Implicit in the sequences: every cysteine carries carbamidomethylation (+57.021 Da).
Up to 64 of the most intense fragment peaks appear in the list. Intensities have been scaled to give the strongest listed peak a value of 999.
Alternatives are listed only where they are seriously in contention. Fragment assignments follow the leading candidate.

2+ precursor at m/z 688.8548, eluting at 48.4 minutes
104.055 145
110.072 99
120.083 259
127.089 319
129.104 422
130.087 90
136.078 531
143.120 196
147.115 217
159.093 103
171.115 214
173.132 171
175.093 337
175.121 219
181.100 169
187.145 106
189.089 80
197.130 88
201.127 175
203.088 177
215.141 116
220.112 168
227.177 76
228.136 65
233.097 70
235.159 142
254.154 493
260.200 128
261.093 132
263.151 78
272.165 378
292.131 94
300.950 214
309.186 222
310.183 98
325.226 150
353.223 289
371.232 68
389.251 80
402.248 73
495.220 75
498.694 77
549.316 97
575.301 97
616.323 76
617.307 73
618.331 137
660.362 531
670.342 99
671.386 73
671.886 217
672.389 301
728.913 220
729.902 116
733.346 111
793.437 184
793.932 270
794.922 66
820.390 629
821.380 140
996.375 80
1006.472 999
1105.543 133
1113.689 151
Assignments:
a2: 143.12
W immonium: 159.09
b2: 171.12
y1: 175.12
b3-H2O: 254.15
b3: 272.17
b4-H2O: 353.22
b4: 371.23
y3: 389.25
y8-NH3++: 495.22
y5: 618.33
y6: 733.35
y7: 820.39
y8: 1006.47
y9: 1105.54
Candidate peptides: {"GLTVWSDNDITR": "99%"}
Mods: none | Chemical formula: C59H93N17O21 | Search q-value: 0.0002 | Taxon: Brochothrix thermosphacta | Neutral mass: 1375.695 Da

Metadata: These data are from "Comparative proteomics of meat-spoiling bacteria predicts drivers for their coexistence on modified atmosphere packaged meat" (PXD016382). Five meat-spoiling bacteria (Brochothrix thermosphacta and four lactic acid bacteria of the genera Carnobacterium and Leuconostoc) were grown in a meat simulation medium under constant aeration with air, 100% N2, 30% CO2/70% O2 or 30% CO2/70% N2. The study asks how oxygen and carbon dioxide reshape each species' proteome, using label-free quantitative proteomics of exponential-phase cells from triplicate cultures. Sample details: material: bacterial cells; medium: meat simulation medium; time: exponential growth phase. Cleavage enzyme: trypsin. MS2 spectra: HCD, acquired on Q Exactive HF-X.